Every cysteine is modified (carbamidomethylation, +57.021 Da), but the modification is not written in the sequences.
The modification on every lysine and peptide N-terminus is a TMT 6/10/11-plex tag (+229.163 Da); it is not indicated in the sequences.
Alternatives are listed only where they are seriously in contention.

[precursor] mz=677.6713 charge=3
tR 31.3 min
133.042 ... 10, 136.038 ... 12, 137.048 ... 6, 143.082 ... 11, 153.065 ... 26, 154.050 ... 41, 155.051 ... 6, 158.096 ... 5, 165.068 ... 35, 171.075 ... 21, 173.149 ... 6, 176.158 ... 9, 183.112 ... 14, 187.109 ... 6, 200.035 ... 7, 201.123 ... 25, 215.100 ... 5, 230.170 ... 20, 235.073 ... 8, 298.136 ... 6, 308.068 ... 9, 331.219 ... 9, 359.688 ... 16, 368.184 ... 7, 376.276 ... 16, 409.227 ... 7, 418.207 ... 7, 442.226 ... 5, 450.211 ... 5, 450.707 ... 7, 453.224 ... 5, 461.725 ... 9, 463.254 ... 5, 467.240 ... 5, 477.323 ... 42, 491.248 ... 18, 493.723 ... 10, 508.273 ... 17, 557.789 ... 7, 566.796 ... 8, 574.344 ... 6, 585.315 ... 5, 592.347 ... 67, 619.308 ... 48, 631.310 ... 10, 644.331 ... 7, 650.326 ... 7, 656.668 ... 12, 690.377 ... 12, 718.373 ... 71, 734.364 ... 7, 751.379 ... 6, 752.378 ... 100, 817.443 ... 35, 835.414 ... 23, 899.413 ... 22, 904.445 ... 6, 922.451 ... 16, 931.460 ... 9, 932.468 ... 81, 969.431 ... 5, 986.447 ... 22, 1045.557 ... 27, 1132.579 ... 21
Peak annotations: 133.042 -> imm(C(cam)) | 183.112 -> int. LS-H2O | 187.109 -> int. VD-CO | 201.123 -> int. LS | 215.100 -> int. VD | 230.170 -> cleaved tag | 235.073 -> int. SM[+15.9949] | 331.219 -> b1+ | 368.184 -> y4-NH3++ | 376.276 -> y1+ | 442.226 -> int. QVVD | 450.211 -> y5++ | 461.725 -> y6-CH4SO++ | 463.254 -> a2+ | 477.323 -> y2+ | 491.248 -> b2+ | 493.723 -> y6++ | 574.344 -> y3-H2O+ | 592.347 -> y3+ | 619.308 -> b3+ | 690.377 -> a4+ | 718.373 -> b4+ | 734.364 -> y4-H2O+ | 752.378 -> y4+ | 817.443 -> b5+ | 835.414 -> y5-CH4SO+ | 899.413 -> y5+ | 922.451 -> y6-CH4SO+ | 932.468 -> b6+ | 969.431 -> y6-NH3+ | 986.447 -> y6+ | 1045.557 -> b7+ | 1132.579 -> b8+
Candidate: TCQVVDLSM[+15.9949]CDTK (confidence 0.99)
Modifications: oxidation on M9
Elemental formula: C77[13C]8H145N19[15N]2O29S3
Calculated mass: 2029.9888 Da
Precursor mass error: +1.6 ppm
Explained intensity: 70%
Cleavages seen: 12 of 12

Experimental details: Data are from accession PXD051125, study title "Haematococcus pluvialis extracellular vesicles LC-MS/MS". Conditions of this sample: organism: Haematococcus pluvialis; material: extracellular vesicles from culture medium; treatment: high light (350 µmol/m2/s) and sodium acetate (45 mM) stress; extract: exosome protein extraction kit, tryptic peptides; method: TMT labelling, HPLC fractionation, LC-MS/MS. For digestion, trypsin was used.